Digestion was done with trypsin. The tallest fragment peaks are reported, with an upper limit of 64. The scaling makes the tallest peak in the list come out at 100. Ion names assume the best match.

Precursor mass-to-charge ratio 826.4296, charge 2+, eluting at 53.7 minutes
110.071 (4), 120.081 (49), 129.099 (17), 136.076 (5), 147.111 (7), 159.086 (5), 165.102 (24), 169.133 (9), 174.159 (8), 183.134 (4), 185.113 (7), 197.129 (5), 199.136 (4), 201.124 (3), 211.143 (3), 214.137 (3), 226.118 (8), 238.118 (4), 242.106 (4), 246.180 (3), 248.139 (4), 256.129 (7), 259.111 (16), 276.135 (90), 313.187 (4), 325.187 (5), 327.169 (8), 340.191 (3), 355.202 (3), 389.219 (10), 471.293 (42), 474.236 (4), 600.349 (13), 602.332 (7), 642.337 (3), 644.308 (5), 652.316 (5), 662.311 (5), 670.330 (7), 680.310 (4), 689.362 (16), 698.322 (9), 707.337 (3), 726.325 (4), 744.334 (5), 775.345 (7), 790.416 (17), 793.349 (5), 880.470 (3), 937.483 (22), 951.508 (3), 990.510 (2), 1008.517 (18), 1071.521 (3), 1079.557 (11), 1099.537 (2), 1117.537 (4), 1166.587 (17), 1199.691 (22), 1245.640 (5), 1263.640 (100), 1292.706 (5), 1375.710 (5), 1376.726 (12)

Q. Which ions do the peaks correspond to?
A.
147.111	y1
246.180	y2
471.293	y4
602.332	y5
689.362	y6
790.416	y7
937.483	y8
1008.517	y9
1079.557	y10
1166.587	y11
1263.640	y12
1376.726	y13
276.135	b2
389.219	b3
990.510	y9-H2O
1245.640	y12-H2O
259.111	b2-NH3
248.139	a2
211.143	internal-LP
226.118	internal-PQ
238.118	internal-PSA-H2O
256.129	internal-PSA
325.187	internal-PQV
327.169	internal-PSAA
474.236	internal-PSAAF
120.081	imm. F

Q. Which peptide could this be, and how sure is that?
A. FQLPSAAFTSMPQVK
How sure: near certain

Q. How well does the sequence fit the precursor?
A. Calculation gives m/z 826.4293, hence an error of +0.4 ppm.

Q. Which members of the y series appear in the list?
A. y1, y2, y4, y5, y6, y7, y8, y9, y10, y11, y12 and y13.

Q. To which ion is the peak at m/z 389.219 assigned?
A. m/z: 389.219 | Ion: b3 | Description: the first 3 residues (FQL), charge 1+

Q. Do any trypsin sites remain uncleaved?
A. Zero missed sites.